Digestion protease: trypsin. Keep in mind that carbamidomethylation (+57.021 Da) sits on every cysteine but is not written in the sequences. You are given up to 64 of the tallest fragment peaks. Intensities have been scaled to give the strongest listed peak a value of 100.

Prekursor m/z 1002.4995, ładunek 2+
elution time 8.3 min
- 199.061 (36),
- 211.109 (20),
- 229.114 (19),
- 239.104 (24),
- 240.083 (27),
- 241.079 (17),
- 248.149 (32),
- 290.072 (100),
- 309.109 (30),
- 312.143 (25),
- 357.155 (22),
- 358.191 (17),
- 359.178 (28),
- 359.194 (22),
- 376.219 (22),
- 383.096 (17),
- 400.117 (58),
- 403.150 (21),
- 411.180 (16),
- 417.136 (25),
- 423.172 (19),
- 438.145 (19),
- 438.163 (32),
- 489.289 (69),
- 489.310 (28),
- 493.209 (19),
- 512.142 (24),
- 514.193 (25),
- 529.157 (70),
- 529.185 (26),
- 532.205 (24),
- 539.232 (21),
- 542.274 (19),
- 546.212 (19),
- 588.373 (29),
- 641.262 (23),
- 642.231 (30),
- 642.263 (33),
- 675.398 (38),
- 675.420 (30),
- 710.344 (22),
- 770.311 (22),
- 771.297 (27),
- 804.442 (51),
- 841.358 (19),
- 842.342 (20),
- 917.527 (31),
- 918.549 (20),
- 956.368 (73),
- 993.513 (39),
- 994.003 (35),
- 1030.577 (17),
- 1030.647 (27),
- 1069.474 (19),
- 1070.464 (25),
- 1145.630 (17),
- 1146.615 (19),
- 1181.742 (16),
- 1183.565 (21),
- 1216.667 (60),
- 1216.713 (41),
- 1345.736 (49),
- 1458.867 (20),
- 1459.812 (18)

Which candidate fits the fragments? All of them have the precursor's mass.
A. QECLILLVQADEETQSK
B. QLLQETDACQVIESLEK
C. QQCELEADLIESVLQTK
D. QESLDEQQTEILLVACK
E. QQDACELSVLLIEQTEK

Choose C, QQCELEADLIESVLQTK.

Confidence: secure
Fragment annotation:
  359.194 y3-17
  376.219 y3
  489.310 y4
  532.205 int CELE
  588.373 y5
  641.262 b5-18
  642.263 b5-17
  675.398 y6
  770.311 b6-18
  771.297 b6-17
  804.442 y7
  841.358 b7-18
  842.342 b7-17
  917.527 y8
  956.368 b8-18
  993.513 p-18^2
  994.003 p-17^2
  1069.474 b9-18
  1070.464 b9-17
  1145.630 y10
  1216.667 y11
  1345.736 y12